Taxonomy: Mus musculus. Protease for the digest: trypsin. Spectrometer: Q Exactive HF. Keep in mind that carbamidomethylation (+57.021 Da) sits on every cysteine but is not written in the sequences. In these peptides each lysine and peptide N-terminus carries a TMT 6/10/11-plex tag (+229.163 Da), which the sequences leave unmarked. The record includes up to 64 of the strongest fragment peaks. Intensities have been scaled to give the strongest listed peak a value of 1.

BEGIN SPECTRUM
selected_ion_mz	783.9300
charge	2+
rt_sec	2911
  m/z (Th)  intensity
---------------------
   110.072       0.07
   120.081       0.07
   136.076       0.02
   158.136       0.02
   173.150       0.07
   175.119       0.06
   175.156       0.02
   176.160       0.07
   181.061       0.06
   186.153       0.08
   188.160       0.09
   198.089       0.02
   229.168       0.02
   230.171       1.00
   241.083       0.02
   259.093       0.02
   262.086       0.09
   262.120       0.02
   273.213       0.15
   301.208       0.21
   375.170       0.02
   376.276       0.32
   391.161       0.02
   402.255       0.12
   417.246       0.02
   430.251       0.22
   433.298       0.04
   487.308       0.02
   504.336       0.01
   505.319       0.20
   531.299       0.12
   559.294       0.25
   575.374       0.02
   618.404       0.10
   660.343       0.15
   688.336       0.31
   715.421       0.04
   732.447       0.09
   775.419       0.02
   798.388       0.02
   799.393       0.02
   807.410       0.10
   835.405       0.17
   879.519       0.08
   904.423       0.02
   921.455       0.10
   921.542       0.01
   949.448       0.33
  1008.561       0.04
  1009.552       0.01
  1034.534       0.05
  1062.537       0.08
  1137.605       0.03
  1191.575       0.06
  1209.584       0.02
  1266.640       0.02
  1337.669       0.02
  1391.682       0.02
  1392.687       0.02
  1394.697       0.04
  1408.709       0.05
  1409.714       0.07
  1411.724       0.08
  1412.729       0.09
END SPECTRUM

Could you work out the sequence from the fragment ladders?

The precursor is at m/z 783.9300, its charge is 2+, and its neutral mass is 1565.845 Da.

From the C-terminus, the y series, with water plus one proton (19.018) as its origin:
y1 376.276: +357.258 = K(+229.16)
y2 505.319: +129.043 = E
y3 618.404: +113.085 = L/I
y4 732.447: +114.043 = N
y5 879.519: +147.072 = F
y6 1008.561: +129.042 = E
y7 1137.605: +129.044 = E
y8 1266.640: +129.035 = E
Step from the last y ion to MH+: 300.21 = A with the terminal +229.16

b ladder, starting at 1.007 for a proton, read from the N-terminus:
b1 301.208: +300.201 = A with the terminal +229.16
b2 430.251: +129.043 = E
b3 559.294: +129.043 = E
b4 688.336: +129.042 = E
b5 835.405: +147.069 = F
b6 949.448: +114.043 = N
b7 1062.537: +113.089 = L/I
b8 1191.575: +129.038 = E
MH+ minus water minus the last b ion: 357.27 = K(+229.16)

The spectrum is assigned to AEEEFNIEK, calculated mass 1565.834 Da. The ladders do not distinguish L from I.

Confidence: 99%
Marked peaks: {"120.08": "immonium F", "230.17": "tag ion", "241.08": "internal-EE-H2O", "259.09": "internal-EE", "262.12": "internal-FN", "273.21": "a1", "301.21": "b1", "376.28": "y1", "391.16": "internal-EFN", "402.26": "a2", "430.25": "b2", "487.31": "y2-H2O", "505.32": "y2", "531.30": "a3", "559.29": "b3", "618.40": "y3", "660.34": "a4", "688.34": "b4", "715.42": "y4-NH3", "732.45": "y4", "775.42": "parent-NH3++", "807.41": "a5", "835.41": "b5", "879.52": "y5", "921.46": "a6", "949.45": "b6", "1008.56": "y6", "1034.53": "a7", "1062.54": "b7", "1137.61": "y7", "1191.58": "b8", "1266.64": "y8"}